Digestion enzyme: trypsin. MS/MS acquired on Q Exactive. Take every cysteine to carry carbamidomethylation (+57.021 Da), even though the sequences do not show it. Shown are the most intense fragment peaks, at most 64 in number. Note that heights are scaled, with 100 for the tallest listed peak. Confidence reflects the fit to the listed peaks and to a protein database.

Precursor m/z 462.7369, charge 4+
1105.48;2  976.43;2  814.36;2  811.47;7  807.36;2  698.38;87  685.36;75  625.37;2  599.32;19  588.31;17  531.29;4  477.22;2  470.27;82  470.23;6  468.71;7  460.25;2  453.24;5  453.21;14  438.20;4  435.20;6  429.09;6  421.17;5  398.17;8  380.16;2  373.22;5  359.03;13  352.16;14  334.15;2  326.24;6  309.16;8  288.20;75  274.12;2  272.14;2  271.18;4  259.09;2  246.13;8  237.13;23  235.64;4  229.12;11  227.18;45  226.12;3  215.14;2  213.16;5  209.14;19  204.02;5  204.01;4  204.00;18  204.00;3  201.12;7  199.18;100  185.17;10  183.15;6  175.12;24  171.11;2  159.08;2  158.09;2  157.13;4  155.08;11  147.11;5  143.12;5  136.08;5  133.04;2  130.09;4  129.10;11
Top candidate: HVDTKEENPLPGAGDIR 0.99
PTMs: none
Monoisotopic mass: 1846.9173 Da
Mass error: +0.6 ppm
Explained intensity: 35%
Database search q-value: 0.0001
Order not fixed by the main ion series: H1-V2, K5-N8, P9-L10, G14-D15
Matched peaks:
- 685.36: y7
- 288.20: y2
- 175.12: y1
- 237.13: b2
- 209.14: a2
- 588.31: y6
- 352.16: b3
- 453.21: b4
- 398.17: internal PGAGD
- 468.71: b8-NH3++
- 435.20: b4-H2O
- 271.18: y2-NH3
- 531.29: y5
- 226.12: internal PGA
- 460.25: y4
- 334.15: b3-H2O
- 477.22: b8++
- 158.09: y1-NH3